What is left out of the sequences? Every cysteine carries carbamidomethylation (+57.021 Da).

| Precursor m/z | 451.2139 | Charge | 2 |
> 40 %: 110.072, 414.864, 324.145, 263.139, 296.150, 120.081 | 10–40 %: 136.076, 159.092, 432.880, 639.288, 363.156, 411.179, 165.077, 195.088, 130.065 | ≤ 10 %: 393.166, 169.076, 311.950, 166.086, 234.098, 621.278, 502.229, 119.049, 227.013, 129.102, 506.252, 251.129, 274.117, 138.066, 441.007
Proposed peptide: HWSLDPF
ID confidence: fairly high
Modified residues: none
Chemical formula: C44H56N10O11
Mass error: +0.3 ppm
Explained intensity: 66%
Bonds covered: 4 of 6
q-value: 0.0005
Precursor neutral mass: 900.413 Da
Specificity: one end was not made by the enzyme
Order not fixed by the main ion series: H1-W2, L4-D5
Annotation:
110.072  immonium H
324.145  b2
263.139  y2
296.150  a2
120.081  immonium F
159.092  immonium W
639.288  b5
411.179  b3
393.166  b3-H2O
166.086  y1
621.278  b5-H2O
502.229  int. WSLD
506.252  b4-H2O
274.117  int. WS

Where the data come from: Sample source (organism): Rattus norvegicus. Sample conditions: method: nanoLC-MS/MS, data-dependent acquisition, label-free. Cleavage enzyme: trypsin.